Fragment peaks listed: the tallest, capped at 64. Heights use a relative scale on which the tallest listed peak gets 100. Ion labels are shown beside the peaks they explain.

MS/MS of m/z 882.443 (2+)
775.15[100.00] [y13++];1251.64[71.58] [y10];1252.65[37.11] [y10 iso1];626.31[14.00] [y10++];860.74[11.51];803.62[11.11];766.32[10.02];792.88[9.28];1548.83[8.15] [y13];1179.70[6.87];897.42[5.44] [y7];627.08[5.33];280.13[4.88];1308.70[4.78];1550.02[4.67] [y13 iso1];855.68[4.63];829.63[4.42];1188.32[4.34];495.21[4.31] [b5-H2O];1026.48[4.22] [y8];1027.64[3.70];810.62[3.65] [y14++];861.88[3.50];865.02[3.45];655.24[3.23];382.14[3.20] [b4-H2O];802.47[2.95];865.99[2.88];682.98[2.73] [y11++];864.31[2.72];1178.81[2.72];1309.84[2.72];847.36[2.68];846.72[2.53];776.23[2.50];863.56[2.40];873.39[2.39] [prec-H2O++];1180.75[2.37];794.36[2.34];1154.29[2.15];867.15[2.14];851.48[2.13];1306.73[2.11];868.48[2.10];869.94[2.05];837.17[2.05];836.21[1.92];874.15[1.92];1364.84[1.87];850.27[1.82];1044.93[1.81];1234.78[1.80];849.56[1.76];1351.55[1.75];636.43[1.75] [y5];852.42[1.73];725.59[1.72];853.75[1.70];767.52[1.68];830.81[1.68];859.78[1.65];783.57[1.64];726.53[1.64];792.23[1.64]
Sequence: (cam)-SAPSIPKENFSC(cam)LTR - highly likely, 85% / other - less likely, 15%
Modifications: carbamidomethylation on the N-terminus and carbamidomethylation on C12 | Matched intensity: 62% | Backbone bonds with an ion: 7 of 14 | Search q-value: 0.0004 | Organism: Mus musculus

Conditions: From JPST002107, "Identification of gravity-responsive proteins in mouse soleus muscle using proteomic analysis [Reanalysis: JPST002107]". The sample analysed here came from Mus musculus. The protease here was trypsin. Precursors were fragmented using CID; instrument: LTQ Orbitrap Elite. The fragment scans are low resolution (about ±0.5 m/z).